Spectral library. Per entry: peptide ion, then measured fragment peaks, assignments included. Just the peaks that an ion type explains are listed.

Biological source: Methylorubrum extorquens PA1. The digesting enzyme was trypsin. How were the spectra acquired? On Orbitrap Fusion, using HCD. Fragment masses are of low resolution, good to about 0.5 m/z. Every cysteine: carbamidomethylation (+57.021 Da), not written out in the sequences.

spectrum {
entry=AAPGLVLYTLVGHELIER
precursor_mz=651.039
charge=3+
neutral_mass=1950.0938
115.12[12.2] = a2
143.19[11.9] = b2
175.10[11.5] = y1
476.93[21.2] = y8^2
530.44[17.5] = y4
574.98[17.1] = y10-18^2
584.16[15.3] = y10^2
603.85[100.0] = y16^3
642.43[18.6] = y5-17
659.49[14.4] = y5
665.63[41.1] = y11^2
771.75[46.0] = y13^2
853.59[41.5] = y7
854.67[13.0] = y7 isotope
856.87[31.5] = y15^2
952.61[18.1] = y8
1166.68[13.2] = y10
}
How sure: confident, 99%

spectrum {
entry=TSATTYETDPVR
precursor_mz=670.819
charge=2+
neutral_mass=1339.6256
171.11[39.9] = b2-18
175.18[47.8] = y1
242.16[31.1] = b3-18
260.07[37.5] = b3
371.23[88.6] = y3
587.35[38.7] = y5
607.34[65.1] = b6-18
716.50[100.0] = y6
879.45[87.0] = y7
980.63[56.7] = y8
981.68[34.7] = y8 isotope
1081.63[34.2] = y9
}
How sure: confident, 99%

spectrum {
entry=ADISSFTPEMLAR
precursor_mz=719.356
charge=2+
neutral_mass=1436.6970
120.20[11.3] = imm F
187.15[13.4] = b2
246.19[8.6] = y2
272.19[4.7] = a3
300.06[11.8] = b3
358.92[10.3] = y6^2
387.18[5.4] = b4
490.21[24.2] = y4
517.33[5.8] = y9-18^2
716.44[100.0] = y6
722.44[5.0] = b7
817.54[38.2] = y7
818.57[12.6] = y7 isotope
964.65[24.2] = y8
965.55[9.6] = y8 isotope
1051.59[20.5] = y9
1052.61[6.9] = y9 isotope
1120.72[7.0] = y10-18
1138.64[31.6] = y10
}
How sure: confident, 99%

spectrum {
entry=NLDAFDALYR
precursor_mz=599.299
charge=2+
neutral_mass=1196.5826
120.21[5.7] = imm F
175.11[4.1] = y1
200.09[100.0] = a2
211.15[7.1] = b2-17
228.13[35.1] = b2
325.22[3.3] = b3-18
326.09[9.6] = b3-17
338.11[5.1] = y2
343.17[14.4] = b3
451.31[9.3] = y3
522.27[36.4] = y4
523.27[3.5] = y4 isotope
637.32[21.1] = y5
638.47[3.7] = y5 isotope
784.53[19.6] = y6
785.64[10.5] = y6 isotope
855.57[29.5] = y7
856.54[11.0] = y7 isotope
953.54[2.4] = y8-17
970.46[70.5] = y8
971.51[17.6] = y8 isotope
}
How sure: confident, 99%

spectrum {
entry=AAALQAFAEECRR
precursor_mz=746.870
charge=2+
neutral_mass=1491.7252
143.12[35.0] = b2
175.23[49.1] = y1
214.18[100.0] = b3
327.18[26.0] = b4
455.30[34.8] = b5
491.35[30.0] = y3
526.36[26.9] = b6
620.35[30.8] = y4
631.54[27.7] = y10-18^2
726.40[31.9] = b8-18
950.48[25.1] = y7-17
}
How sure: confident, 99%

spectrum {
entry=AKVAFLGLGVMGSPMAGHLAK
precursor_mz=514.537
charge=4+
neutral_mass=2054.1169
129.28[30.7] = y1-18
412.74[100.0] = y8^2
479.09[9.5] = b10^2
485.08[11.1] = y10^2
517.40[14.4] = b5
525.25[10.7] = y5
550.45[18.8] = y11^2
596.41[15.6] = y6
628.57[13.6] = y13^2
669.42[11.1] = b7-18
687.48[23.2] = b7
688.38[11.4] = b7 isotope
727.52[11.6] = y7
824.48[29.9] = y8
825.42[13.6] = y8 isotope
857.50[10.1] = b9
968.63[15.0] = y10
}
How sure: confident, 99%